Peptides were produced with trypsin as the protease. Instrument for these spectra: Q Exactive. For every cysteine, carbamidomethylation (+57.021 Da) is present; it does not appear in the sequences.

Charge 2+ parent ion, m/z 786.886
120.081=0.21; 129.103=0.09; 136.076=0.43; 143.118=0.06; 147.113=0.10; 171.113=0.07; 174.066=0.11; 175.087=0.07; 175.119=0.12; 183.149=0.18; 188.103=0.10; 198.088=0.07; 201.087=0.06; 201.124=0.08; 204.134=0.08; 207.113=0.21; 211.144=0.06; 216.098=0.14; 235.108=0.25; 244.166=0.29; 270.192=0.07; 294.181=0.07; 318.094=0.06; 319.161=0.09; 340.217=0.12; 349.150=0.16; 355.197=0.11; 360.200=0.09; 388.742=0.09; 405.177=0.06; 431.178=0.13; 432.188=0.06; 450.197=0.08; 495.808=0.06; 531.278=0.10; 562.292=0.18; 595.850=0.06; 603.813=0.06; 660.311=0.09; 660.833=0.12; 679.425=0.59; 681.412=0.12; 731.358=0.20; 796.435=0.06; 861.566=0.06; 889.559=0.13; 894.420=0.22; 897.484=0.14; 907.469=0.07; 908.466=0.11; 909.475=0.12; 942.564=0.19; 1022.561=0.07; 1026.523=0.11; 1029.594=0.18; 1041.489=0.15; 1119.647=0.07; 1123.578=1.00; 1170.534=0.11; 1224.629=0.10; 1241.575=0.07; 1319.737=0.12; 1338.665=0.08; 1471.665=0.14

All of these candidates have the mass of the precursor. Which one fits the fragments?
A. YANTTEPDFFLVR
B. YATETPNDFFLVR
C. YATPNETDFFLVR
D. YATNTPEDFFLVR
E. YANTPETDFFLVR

Choose E, YANTPETDFFLVR. Matched b and y ions stand at 10 for A, 5 for B, 7 for C, 8 for D and 12 for E.

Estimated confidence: almost certain
Interpreted peaks: 1123.578: y9; 136.076: Imm-Y; 235.108: b2; 207.113: a2; 120.081: Imm-F; 562.292: y9^2; 349.150: b3; 897.484: y7; 681.412: y5; 175.119: y1; 660.833: y11-H2O^2; 1026.523: y8; 1224.629: y10; 450.197: b4; 1338.665: y11; 796.435: y6; 432.188: b4-H2O; 603.813: y10-H2O^2